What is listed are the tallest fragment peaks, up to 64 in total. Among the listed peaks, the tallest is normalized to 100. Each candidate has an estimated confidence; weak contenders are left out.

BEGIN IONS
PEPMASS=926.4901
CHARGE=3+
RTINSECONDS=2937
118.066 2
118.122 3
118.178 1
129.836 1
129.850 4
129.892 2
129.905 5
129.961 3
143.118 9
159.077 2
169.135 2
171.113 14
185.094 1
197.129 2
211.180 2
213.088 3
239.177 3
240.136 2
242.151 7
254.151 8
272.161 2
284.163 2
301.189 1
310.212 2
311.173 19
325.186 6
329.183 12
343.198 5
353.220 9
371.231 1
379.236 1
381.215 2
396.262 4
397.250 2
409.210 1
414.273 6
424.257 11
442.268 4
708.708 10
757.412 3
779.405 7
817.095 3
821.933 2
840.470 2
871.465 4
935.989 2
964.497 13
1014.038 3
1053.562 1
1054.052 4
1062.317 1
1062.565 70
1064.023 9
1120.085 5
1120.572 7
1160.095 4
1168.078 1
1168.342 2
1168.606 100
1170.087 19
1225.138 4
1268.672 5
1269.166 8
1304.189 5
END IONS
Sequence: AVASLPDPVGEVESMWLRPNGLQVGR (high)
Chemical formula: C122H197N35O37S; Intensity explained: 74%; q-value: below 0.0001; Order taken from the database: A1-V2, S14-R18, P19-L22, Q23-R26
Peak annotations:
840.47,y8
757.41,y13^2
821.93,y14^2
871.47,y15^2
935.99,y16^2
964.50,y17^2
1014.04,y18^2
1062.57,y19^2
1120.09,y20^2
1168.61,y21^2
1225.14,y22^2
1268.67,y23^2
1304.19,y24^2
171.11,b2
242.15,b3
329.18,b4
442.27,b5
1160.10,b22^2
1053.56,y19-18^2
1054.05,y19-17^2
311.17,b4-18
424.26,b5-18
143.12,a2
301.19,a4
414.27,a5
159.08,int(AS)
169.14,int(PV-28)
185.09,int(PD-28)
197.13,int(PV)
213.09,int(PD)
254.15,int(PVG)
272.16,int(ASL)
371.23,int(VASL)
409.21,int(PDPV)
1269.17,y23^2 M+1

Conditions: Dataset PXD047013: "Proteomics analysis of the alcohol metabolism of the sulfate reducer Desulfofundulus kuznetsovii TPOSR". Organism of origin: Desulfofundulus sp. TPOSR. Conditions of this sample: strain: TPOSR (DSM 110707); genome: GCF_011393055.1; material: cells; treatment: lactate (20 mM) as electron donor; time: mid-exponential phase. Digestion of the proteins employed trypsin. Recorded with HCD fragmentation (instrument: Orbitrap Exploris 480).